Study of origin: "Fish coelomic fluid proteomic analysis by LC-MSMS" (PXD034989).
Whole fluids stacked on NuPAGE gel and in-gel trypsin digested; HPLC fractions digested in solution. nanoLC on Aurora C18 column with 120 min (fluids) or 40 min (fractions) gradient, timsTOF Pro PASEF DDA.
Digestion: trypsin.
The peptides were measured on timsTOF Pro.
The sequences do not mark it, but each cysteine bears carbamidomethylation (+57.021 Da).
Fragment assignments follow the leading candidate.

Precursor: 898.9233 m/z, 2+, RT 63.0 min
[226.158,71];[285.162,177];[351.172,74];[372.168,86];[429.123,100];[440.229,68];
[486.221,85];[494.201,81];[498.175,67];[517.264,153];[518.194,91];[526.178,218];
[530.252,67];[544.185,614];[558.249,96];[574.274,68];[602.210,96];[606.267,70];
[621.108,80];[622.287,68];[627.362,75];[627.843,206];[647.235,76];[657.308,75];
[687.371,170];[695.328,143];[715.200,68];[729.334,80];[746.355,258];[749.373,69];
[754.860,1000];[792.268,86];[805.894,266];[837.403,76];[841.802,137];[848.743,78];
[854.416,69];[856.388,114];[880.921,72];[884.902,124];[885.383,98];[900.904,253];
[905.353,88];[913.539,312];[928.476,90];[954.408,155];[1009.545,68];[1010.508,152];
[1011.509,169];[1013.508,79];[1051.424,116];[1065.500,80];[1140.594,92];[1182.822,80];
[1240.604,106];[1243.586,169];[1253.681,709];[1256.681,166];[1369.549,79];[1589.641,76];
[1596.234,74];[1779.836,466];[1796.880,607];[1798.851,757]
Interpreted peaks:
517.264: y5
687.371: y7 +LG
913.539: y9 +LL
1253.681: y13
544.185: b5
226.158: y2-H2O
526.178: b5-H2O
Sequence: DPDSEPGGELLLGGTDPK (prob. 90%)
Modifications: none | Theoretical neutral mass: 1795.8476 Da | Intensity explained: 21% | Bond coverage: 4 of 17 | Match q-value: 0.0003 | Order not fixed by the main ion series: D1-E5, P6-E9, L12-G13, G14-K18